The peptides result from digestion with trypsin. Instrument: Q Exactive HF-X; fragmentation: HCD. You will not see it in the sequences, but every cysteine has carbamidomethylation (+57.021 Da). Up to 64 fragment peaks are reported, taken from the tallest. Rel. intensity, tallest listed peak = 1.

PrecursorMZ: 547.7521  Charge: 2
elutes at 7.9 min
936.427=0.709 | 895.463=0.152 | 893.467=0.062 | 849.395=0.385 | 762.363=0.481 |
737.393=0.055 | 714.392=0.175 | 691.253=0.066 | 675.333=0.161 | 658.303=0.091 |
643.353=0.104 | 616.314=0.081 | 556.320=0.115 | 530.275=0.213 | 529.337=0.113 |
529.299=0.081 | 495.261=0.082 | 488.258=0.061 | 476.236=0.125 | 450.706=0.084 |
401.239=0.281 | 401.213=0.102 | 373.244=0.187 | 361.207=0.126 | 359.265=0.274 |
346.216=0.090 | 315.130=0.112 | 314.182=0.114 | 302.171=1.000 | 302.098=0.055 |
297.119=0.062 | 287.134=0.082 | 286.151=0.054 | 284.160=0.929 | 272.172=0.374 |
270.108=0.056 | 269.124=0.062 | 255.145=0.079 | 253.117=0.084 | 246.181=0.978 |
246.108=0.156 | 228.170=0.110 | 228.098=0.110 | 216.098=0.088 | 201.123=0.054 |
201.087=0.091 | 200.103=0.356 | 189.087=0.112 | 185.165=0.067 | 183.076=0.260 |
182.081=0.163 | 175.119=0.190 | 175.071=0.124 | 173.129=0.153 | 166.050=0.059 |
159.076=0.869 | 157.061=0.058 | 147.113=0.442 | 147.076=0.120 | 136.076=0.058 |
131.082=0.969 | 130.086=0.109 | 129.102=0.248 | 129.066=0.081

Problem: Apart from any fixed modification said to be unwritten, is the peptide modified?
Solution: Negative.

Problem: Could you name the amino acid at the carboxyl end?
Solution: Lysine, symbol K.

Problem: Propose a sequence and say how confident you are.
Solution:
  SASSSQADDVK (prob. 0.99)

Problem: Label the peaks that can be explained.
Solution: {"129.10": "y1-H2O", "130.09": "y1-NH3", "131.08": "a2", "147.08": "int SS-CO", "147.11": "y1", "157.06": "int SS-H2O", "159.08": "b2", "175.07": "int SS", "200.10": "int QA", "216.10": "int SQ", "228.10": "b3-H2O", "228.17": "y2-H2O", "246.11": "b3", "246.18": "y2", "269.12": "int SQA-H2O", "287.13": "int SQA", "302.10": "int ADD", "315.13": "b4-H2O", "361.21": "y3", "476.24": "y4", "658.30": "y6-NH3", "675.33": "y6", "762.36": "y7", "849.40": "y8", "936.43": "y9"}

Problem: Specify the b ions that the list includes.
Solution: b2 and b3.

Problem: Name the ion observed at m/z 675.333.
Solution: The peak at m/z 675.333 comes from y6, that is, the last 6 residues (QADDVK), charge 1+.

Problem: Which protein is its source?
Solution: Nascent polypeptide-associated complex subunit beta (A0A0F7SK58), residues 29 to 39.